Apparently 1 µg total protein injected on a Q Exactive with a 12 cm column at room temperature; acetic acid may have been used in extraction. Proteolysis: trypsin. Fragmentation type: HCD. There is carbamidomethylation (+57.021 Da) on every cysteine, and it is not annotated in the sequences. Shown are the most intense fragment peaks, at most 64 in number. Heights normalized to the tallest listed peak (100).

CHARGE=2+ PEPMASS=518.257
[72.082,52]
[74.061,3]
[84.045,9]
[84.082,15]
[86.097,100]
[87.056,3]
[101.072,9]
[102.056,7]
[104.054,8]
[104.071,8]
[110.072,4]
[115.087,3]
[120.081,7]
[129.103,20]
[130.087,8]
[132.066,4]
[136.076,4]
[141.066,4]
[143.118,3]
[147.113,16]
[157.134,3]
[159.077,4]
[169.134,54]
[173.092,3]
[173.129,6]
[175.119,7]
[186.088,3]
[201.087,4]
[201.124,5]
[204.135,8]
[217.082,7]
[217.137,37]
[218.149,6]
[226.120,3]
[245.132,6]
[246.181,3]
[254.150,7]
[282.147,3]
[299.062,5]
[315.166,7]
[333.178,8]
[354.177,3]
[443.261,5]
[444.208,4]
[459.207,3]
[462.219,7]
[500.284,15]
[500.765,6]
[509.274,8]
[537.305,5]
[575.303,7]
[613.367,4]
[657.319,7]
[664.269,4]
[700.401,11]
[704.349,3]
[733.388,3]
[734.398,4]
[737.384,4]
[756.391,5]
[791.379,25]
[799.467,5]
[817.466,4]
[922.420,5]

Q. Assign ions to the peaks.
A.
y1 147.113
y2 204.135
y3 333.178
y4 462.219
y5 575.303
y6 704.349
y7 791.379
y8 922.420
b2 245.132
y1-H2O 129.103
y1-NH3 130.087
y3-H2O 315.166
y4-H2O 444.208
a2 217.137
internal-SE 217.082
internal-SEIE 459.207
imm. E-H2O 84.045
imm. K-NH3 84.082
imm. L/I 86.097
imm. E 102.056
imm. M 104.054

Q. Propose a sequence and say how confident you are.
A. LMSEIEEGK, 0.99
Further peaks fit a co-eluting peptide: AKEEQAVVSLGPQAK [z=3] - y2 218.149, y4 443.261, y5 500.284, y6 613.367, b6 657.319, y7 700.401, b7 756.391, y8 799.467